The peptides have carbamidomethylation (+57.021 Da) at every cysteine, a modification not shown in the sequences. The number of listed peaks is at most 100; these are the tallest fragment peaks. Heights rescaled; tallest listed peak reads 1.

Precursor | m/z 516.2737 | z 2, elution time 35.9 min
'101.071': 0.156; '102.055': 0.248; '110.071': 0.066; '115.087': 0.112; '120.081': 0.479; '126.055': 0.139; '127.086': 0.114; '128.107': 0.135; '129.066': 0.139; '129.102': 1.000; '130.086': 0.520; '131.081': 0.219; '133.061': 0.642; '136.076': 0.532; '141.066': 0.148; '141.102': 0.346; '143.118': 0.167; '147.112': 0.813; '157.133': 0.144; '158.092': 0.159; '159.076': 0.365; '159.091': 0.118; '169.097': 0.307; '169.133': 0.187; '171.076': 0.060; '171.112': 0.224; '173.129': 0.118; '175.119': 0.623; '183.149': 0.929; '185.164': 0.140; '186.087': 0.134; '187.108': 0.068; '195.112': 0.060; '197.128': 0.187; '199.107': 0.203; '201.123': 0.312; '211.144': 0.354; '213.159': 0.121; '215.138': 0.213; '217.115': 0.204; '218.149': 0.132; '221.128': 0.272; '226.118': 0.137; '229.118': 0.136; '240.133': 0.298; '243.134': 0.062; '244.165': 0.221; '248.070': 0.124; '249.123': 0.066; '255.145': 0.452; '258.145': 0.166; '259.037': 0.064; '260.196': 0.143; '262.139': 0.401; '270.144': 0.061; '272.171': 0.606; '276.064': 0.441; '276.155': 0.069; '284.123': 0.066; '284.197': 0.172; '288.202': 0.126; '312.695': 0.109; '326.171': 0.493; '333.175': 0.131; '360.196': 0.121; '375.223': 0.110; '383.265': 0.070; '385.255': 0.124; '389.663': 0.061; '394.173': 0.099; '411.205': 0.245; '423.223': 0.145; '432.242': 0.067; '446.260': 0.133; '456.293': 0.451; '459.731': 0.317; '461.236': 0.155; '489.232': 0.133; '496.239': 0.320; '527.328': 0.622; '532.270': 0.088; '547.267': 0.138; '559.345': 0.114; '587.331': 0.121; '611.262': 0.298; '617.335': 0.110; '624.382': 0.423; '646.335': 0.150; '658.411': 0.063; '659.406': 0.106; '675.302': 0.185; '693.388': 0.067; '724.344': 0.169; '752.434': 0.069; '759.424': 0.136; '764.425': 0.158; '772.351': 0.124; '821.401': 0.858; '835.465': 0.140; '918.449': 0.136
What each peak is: y1 +K = 147.112, y2 +D = 262.139, y3 +A = 333.175, y4 +Y = 496.239, y5 +D = 611.262, y6 +I = 724.344, y7 +P = 821.401, y7^2+ = 411.205, y8 +P = 918.449, y8^2+ = 459.731, b2 +LP = 211.144, y1-H2O = 129.102, y1-NH3 = 130.086, a2 = 183.149, internal PID = 326.171, internal PPID = 423.223, internal PIDY = 489.232, imm. Y = 136.076
Putative IDs:
1. LPPIDYADK - 0.99
Mods: none | Calculated mass: 1030.5335 Da | Share of listed intensity explained: 34% | Backbone bonds with an ion: 8 of 8 | Protein match: Thylakoid lumenal 17.4 kDa protein, chloroplastic (PHATRDRAFT_55176, B7GDP8) | Residues: 77-85 | Order not fixed by the main ion series: none

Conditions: The biological source of the sample is Phaeodactylum tricornutum. Protease used: trypsin. The peptide ions were fragmented by HCD; the mass spectrometer was Q Exactive HF.